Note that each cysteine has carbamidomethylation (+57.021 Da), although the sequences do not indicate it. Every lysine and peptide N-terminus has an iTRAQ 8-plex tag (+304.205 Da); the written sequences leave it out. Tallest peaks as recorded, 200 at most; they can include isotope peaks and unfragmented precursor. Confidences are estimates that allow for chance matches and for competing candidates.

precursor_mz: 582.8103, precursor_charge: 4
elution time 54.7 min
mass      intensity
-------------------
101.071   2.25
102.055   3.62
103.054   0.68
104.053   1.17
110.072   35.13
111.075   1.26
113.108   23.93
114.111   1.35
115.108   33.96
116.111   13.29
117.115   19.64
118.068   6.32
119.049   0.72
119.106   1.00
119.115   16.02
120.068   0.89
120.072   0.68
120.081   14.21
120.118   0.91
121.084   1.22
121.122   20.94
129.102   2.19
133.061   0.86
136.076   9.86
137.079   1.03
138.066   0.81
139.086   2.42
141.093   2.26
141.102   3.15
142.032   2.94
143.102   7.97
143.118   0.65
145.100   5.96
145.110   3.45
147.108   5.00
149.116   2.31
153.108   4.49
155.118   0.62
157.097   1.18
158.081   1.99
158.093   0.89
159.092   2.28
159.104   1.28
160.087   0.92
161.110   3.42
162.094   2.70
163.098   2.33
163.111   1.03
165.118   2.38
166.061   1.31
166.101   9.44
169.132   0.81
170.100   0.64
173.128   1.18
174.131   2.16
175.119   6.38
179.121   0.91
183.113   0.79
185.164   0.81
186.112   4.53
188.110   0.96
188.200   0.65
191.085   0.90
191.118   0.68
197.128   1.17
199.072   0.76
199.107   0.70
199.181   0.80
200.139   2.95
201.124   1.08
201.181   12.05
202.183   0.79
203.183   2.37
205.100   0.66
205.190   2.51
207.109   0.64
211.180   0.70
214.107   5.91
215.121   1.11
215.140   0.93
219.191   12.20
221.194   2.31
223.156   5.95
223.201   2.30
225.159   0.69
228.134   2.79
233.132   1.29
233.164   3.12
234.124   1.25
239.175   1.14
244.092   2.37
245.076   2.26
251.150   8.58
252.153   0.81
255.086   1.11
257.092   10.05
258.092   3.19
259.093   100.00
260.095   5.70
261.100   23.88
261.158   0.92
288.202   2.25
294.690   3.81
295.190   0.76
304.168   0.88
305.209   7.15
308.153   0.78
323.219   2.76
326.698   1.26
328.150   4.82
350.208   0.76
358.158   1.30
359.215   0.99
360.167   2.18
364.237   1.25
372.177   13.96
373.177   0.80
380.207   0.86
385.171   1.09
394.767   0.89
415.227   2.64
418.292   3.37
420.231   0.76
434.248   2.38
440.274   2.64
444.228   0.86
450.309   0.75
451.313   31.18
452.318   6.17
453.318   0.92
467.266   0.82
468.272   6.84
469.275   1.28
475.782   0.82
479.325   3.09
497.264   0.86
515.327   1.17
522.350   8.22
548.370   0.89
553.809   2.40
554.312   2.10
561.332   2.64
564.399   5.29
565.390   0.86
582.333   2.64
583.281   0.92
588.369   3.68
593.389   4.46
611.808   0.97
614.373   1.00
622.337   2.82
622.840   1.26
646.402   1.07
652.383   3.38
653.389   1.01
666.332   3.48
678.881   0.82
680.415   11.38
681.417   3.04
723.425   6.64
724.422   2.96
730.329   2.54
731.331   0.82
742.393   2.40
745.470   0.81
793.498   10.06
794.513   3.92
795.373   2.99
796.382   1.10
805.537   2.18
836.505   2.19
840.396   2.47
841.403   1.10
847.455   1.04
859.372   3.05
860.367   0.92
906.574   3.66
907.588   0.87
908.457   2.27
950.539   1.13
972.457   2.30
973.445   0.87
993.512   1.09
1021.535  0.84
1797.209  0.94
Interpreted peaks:
* 451.313 = y1
* 588.369 = y2
* 294.690 = y2 2+
* 359.215 = y3 2+
* 993.512 = y5
* 497.264 = y5 2+
* 553.809 = y6 2+
* 622.337 = y7 2+
* 415.227 = y7 3+
* 678.881 = y8 2+
* 468.272 = b1
* 730.329 = b3
* 859.372 = b4
* 972.457 = b5
* 611.808 = b7 2+
* 350.208 = y3-H2O 2+
* 666.332 = b3-CH4SO
* 795.373 = b4-CH4SO
* 908.457 = b5-CH4SO
* 440.274 = a1
* 358.158 = internal DEL
* 102.055 = imm. E
* 104.053 = imm. M
* 110.072 = imm. H
* 136.076 = imm. Y
* 305.209 = tag ion
* 113.108 = reporter
* 114.111 = reporter
* 115.108 = reporter
* 116.111 = reporter
* 117.115 = reporter
* 119.106 = reporter
* 119.115 = reporter
* 120.118 = reporter
* 121.122 = reporter
* 111.075 = imm. H isotope
* 137.079 = imm. Y isotope
* 295.190 = y2 2+ isotope
* 452.318 = y1 isotope
* 453.318 = y1 2nd isotope
* 469.275 = b1 isotope
* 554.312 = y6 2+ isotope
* 622.840 = y7 2+ isotope
* 731.331 = b3 isotope
* 796.382 = b4-CH4SO isotope
Likeliest peptide: YM(ox)DELIHLFEEHK
ID confidence: very high
Elemental formula: C92[13C]14H162N24[15N]2O30S; Theoretical neutral mass: 2327.2081 Da; Intensity explained: 37%; Protein: Acyltransferase (mogat2, A0AA49XX38); Species: Ctenopharyngodon idella; Measured neutral mass: 2327.212 Da

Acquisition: Peptides were produced with trypsin as the protease. Spectra from Q Exactive.